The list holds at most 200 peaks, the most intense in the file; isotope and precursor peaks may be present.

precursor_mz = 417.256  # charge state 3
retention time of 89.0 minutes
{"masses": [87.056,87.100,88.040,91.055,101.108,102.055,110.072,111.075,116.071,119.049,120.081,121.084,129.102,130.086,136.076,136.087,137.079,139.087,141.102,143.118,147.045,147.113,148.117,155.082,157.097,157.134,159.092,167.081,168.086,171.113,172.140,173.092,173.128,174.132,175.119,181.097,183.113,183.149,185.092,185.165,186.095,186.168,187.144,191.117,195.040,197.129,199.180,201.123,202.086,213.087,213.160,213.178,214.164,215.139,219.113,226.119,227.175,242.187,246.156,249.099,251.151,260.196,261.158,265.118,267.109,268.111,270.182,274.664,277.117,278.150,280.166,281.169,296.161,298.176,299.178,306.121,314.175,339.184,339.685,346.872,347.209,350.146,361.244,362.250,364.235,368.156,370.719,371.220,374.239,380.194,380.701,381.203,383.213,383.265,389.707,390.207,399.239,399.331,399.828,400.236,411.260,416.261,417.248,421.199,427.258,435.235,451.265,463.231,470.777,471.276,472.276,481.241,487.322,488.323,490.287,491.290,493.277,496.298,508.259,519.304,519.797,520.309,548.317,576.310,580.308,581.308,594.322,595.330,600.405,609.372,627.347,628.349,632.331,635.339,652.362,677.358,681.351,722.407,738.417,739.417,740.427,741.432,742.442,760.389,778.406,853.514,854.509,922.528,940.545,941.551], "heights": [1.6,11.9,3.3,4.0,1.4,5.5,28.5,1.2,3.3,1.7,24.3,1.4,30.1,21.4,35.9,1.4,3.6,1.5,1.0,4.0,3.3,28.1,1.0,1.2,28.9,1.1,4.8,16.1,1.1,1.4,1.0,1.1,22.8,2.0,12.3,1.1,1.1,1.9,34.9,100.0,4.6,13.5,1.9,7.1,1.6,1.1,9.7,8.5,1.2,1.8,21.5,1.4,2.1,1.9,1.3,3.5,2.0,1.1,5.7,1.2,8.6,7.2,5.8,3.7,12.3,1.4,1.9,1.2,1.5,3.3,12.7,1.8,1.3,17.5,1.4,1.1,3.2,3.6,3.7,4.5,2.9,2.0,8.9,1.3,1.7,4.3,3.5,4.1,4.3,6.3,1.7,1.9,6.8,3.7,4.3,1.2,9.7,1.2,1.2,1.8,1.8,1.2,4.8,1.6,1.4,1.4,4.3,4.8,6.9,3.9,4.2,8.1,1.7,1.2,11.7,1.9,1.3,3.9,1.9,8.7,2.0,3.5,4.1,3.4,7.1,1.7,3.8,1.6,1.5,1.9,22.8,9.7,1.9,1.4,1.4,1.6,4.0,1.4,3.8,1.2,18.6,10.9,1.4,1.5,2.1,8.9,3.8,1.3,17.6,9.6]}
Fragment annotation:
- y1, 147.113
- y2, 260.196
- y3, 361.244
- y4, 490.287
- y5, 627.347
- y5++, 314.175
- y6, 740.427
- y6++, 370.719
- y7, 853.514
- y7++, 427.258
- y8, 940.545
- y8++, 470.777
- y9++, 519.304
- b2, 213.160
- y1-H2O, 129.102
- y1-NH3, 130.086
- y2-H2O, 242.187
- y4-H2O, 472.276
- y8-H2O, 922.528
- a2, 185.165
- LPS-H2O internal, 280.166
- LPS internal, 298.176
- HET-H2O internal, 350.146
- IIH internal, 364.235
- HET internal, 368.156
- IHE internal, 380.194
- LPSI internal, 411.260
- SIIH internal, 451.265
- IHET internal, 481.241
- IIHE internal, 493.277
- PSIIH internal, 548.317
- PSIIHE internal, 677.358
- imm K, 101.108
- imm E, 102.055
- imm H, 110.072
- imm H iso1, 111.075
- y1 iso1, 148.117
- a2 iso1, 186.168
- b2 iso1, 214.164
- LPS-H2O internal iso1, 281.169
- LPS internal iso1, 299.178
- y3 iso1, 362.250
- y8++ iso1, 471.276
- y4 iso1, 491.290
- y5 iso1, 628.349
- y6 iso1, 741.432
- y6 iso2, 742.442
- y7 iso1, 854.509
- y8 iso1, 941.551
Candidate peptides:
- VLPSIIHETLK: 99%
Chemical formula: C58H100N14O16 | Monoisotopic mass: 1248.7442 Da | Matched intensity: 52% | Neutral mass: 1248.746 Da

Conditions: Sample origin: Glycine max. Conditions of this sample: material: leaf; setting: growth chamber, vermiculite; time: 28 days after planting. The peptides come from proteins digested with trypsin. The mass spectrometer was Q Exactive HF.